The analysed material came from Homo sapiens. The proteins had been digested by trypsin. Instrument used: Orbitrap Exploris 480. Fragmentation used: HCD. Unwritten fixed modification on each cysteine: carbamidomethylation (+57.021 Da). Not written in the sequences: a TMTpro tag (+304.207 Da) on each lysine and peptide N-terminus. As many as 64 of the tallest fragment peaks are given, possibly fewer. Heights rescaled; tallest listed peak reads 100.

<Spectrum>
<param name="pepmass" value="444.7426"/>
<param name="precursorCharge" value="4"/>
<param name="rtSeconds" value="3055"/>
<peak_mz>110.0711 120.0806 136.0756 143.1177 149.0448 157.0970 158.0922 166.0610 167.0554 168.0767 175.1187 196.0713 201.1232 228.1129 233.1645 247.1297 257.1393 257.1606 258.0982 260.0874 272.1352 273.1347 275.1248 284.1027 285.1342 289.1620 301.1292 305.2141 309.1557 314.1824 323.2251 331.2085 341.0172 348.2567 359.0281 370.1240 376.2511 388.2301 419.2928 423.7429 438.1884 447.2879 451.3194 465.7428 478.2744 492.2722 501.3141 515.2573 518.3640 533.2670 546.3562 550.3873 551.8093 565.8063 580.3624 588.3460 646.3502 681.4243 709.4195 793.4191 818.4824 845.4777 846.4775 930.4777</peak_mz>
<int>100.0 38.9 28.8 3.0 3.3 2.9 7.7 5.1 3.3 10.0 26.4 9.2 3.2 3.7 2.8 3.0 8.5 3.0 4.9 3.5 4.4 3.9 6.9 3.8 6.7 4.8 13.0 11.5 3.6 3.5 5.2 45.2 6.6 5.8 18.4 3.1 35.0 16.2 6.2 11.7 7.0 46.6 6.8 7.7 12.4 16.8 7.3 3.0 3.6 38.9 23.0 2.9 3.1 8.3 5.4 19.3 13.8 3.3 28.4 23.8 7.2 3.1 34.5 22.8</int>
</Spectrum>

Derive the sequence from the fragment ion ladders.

The uncharged mass of the precursor at m/z 444.7426 (4+) is 1774.941 Da.

Reading the y ions from the C-terminus, with water plus a proton (19.018) as the start:
y1 175.1187: +156.1009 = R
y? 331.2085: +156.0898 = maybe R, or G + V; order not shown
y? 533.2670: +202.0585 = maybe A + M, or D + S; order not shown
y? 646.3502: +113.0832 = L/I
y? 793.4191: +147.0689 = F
y? 930.4777: +137.0586 = H
Going from the last y ion to the whole peptide (MH+): 845.47 = an open gap

b ladder, read from the N-terminal end, beginning with a proton (1.007):
b1 376.2511: +375.2438 = A with the terminal +304.21
b2 447.2879: +71.0368 = A
b3 546.3562: +99.0683 = V
b4 709.4195: +163.0633 = Y
b5 846.4775: +137.0580 = H

So far the sequence reads AAVYHHFL{202.0585}{156.0898}R, with masses in place of the unread parts. L stands for leucine or isoleucine, which have the same mass.

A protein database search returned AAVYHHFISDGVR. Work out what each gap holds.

202.0585: SD, 202.059 by calculation
156.0898: GV, 156.090 by calculation
Whole peptide: calculated 1774.944 Da, measured 1774.941.

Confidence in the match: almost certain
Assigned peaks:
  175.1187 y1
  331.2085 y3
  533.2670 y5
  646.3502 y6
  793.4191 y7
  930.4777 y8
  465.7428 y8²⁺
  376.2511 b1
  447.2879 b2
  546.3562 b3
  709.4195 b4
  846.4775 b5
  423.7429 b5²⁺
  492.2722 b6²⁺
  565.8063 b7²⁺
  158.0922 y1-NH3
  257.1606 y2-NH3
  314.1824 y3-NH3
  515.2573 y5-H2O
  348.2567 a1
  419.2928 a2
  518.3640 a3
  681.4243 a4
  818.4824 a5
  157.0970 int. GV
  201.1232 int. IS
  247.1297 int. HH-CO
  257.1393 int. HF-CO
  260.0874 int. SDG
  273.1347 int. YH-CO
  275.1248 int. HH
  285.1342 int. HF
  301.1292 int. YH
  438.1884 int. YHH
  110.0711 Imm-H
  120.0806 Imm-F
  136.0756 Imm-Y
  305.2141 intact tag